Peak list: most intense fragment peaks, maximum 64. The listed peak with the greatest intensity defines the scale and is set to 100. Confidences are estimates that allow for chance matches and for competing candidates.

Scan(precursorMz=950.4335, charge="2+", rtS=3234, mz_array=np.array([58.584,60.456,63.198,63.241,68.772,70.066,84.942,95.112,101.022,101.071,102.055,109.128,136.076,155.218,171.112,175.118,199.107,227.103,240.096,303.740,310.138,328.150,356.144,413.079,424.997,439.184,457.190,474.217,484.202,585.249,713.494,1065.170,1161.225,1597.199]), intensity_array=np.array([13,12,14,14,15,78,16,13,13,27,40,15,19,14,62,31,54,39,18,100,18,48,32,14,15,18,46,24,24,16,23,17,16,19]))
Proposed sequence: TPEEQQAASMASMSLYR 90%
Modified residues: none; Monoisotopic mass: 1898.8502 Da; Share of listed intensity explained: 59%; Protein match: Membrane protein insertase Oxa1/YidC/SpoIIIJ (YidC) (oxaA2, A0A3F3H1V9); Location: 107-123; Stretches of unproven order: T1-P2, Q6-Y16
Assigned peaks: 70.066: imm P, 171.112: a2, 199.107: b2, 328.150: b3, 457.190: b4, 102.055: imm E, 227.103: internal PE, 356.144: internal PEE, 175.118: y1, 101.071: imm Q, 484.202: internal PEEQ, 136.076: imm Y, 439.184: b4-H2O, 310.138: b3-H2O, 585.249: b5

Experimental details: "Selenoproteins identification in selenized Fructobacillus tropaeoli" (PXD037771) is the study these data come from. Organism of origin: Fructobacillus tropaeoli. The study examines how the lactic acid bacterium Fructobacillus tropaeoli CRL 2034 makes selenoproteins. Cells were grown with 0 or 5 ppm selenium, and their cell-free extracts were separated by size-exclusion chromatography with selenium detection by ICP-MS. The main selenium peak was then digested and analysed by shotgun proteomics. The sample: strain: CRL 2034; material: cell-free extract; medium: MRSf; time: 24 h growth; extract: size-exclusion chromatography selenium peak fraction, trypsin digest. Protein digestion was performed with trypsin. Spectra from Q Exactive HF, fragmentation method HCD.